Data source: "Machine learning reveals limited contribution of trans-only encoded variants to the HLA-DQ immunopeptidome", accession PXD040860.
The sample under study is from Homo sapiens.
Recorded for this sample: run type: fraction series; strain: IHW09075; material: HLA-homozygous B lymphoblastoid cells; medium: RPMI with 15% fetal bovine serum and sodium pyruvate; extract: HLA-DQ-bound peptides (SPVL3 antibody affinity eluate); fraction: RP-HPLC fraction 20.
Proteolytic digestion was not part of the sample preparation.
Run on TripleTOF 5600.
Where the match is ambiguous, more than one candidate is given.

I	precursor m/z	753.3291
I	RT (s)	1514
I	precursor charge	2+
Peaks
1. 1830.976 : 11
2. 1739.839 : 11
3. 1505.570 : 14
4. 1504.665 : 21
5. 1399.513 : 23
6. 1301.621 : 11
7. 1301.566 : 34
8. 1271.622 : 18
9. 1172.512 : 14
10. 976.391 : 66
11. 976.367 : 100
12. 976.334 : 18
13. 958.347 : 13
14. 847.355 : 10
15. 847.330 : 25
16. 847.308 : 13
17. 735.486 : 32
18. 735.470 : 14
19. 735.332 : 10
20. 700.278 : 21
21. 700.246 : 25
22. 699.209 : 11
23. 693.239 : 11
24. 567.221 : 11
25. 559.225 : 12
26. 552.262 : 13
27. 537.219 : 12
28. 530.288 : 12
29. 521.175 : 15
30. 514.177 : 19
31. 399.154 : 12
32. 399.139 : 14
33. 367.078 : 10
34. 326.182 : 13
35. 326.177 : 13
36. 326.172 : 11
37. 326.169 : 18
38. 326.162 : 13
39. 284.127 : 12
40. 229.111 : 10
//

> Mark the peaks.
b9	976.37
b12	1301.57
b7	700.25
b5	514.18
b11	1172.51
b9-H2O	958.35
b8	847.31
b4	399.15
b3	284.13
y5	530.29
EPV internal	326.17

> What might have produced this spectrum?
DPADDDAFEPVEVS
Conf.: confident, 99%
Other contenders: none found

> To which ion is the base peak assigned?
That peak, m/z 976.367, is b9: the first 9 residues (DPADDDAFE), charge 1+.

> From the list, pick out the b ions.
b3, b4, b5, b7, b8, b9, b11 and b12.

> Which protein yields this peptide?
Integral membrane protein DGCR2/IDD (DGCR2, P98153), residues 463 to 476.